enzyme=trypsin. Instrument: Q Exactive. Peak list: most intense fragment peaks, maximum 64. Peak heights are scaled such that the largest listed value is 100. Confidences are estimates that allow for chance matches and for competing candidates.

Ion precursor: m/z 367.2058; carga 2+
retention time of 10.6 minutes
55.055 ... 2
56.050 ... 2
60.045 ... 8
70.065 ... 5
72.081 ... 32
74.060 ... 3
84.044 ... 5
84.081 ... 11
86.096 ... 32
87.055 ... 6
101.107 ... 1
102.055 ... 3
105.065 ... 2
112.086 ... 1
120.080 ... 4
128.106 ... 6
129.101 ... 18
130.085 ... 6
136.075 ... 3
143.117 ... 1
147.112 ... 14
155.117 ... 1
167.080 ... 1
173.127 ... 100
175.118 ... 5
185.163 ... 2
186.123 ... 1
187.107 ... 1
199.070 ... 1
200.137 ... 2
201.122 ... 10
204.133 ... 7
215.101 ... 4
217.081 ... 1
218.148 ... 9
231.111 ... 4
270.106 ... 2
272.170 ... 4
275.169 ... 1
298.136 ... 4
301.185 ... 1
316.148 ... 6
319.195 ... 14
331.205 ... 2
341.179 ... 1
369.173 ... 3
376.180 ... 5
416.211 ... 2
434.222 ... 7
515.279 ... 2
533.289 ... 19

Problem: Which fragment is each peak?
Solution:
ion	m/z
a(1)	60.045
imm. V	72.081
imm. T	74.060
imm. K-NH3	84.081
imm. L/I	86.096
imm. K	101.107
y(1)-H2O	129.101
y(1)-NH3	130.085
y(1)	147.112
a(2)	173.127
int(VD-CO)	187.107
int(DT-H2O)	199.070
y(2)-H2O	200.137
b(2)	201.122
int(VD)	215.101
int(DT)	217.081
y(2)	218.148
int(VDT-H2O)	298.136
y(3)-H2O	301.185
int(VDT)	316.148
y(3)	319.195
y(4)-H2O	416.211
y(4)	434.222
y(5)-H2O	515.279
y(5)	533.289

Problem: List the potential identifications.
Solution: SIVDTAK
Certainty: 99%
Alternative assignments: n/a